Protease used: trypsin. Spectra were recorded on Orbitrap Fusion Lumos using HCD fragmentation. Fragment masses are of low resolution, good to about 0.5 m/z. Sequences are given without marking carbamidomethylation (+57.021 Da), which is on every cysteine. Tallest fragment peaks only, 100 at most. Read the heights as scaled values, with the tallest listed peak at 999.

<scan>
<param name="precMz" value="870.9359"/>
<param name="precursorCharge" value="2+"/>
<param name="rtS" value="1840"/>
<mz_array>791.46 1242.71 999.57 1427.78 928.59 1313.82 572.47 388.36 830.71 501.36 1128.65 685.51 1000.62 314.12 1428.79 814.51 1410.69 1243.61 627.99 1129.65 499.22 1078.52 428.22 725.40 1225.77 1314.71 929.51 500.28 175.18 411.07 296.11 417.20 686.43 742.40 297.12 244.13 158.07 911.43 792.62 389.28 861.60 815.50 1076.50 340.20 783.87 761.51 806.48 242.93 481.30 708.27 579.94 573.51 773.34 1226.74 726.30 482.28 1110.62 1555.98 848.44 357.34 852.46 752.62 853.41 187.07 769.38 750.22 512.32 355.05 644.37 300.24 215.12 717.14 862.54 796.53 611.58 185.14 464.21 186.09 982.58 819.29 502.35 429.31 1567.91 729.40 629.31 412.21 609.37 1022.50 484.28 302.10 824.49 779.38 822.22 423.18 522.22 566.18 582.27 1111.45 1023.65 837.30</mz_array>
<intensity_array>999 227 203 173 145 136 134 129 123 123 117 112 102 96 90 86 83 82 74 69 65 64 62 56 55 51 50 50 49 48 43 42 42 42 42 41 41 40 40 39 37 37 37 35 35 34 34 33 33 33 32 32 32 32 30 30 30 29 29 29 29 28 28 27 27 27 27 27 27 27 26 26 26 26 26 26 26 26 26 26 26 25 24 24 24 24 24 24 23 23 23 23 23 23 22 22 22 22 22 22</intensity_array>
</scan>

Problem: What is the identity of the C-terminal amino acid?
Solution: Arginine, symbol R.

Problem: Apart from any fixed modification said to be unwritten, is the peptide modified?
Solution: No modification to report.

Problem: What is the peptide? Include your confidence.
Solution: NAQNANEANELAINVR (99%)

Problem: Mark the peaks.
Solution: 1242.71 [y11]; 999.57 [y9]; 1427.78 [y13]; 928.59 [y8]; 1313.82 [y12]; 572.47 [y5]; 388.36 [y3]; 501.36 [y4]; 1128.65 [y10]; 685.51 [y6]; 1000.62 [y9 M+1]; 314.12 [b3]; 1428.79 [y13 M+1]; 814.51 [y7]; 1410.69 [y13-NH3]; 1243.61 [y11 M+1]; 1129.65 [y10 M+1]; 499.22 [b5]; 428.22 [b4]; 725.40 [b7-NH3]; 1314.71 [y12 M+1]; 929.51 [y8 M+1]; 175.18 [y1]; 296.11 [b3-H2O]; 686.43 [y6 M+1]; 742.40 [b7]; 389.28 [y3 M+1]; 815.50 [y7 M+1]; 481.30 [b5-H2O]; 573.51 [y5 M+1]; 726.30 [b7-NH3 M+1]; 1110.62 [y10-H2O]; 796.53 [y7-H2O]; 982.58 [y9-NH3]; 502.35 [y4 M+1]; 429.31 [b4 M+1]; 1111.45 [y10-H2O M+1]

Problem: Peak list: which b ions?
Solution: b3, b4, b5 and b7.

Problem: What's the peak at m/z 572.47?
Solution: You are looking at y5 at m/z 572.47, which corresponds to the last 5 residues (AINVR), charge 1+.

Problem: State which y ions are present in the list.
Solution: y1, y3, y4, y5, y6, y7, y8, y9, y10, y11, y12 and y13.

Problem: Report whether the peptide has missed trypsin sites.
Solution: It has none.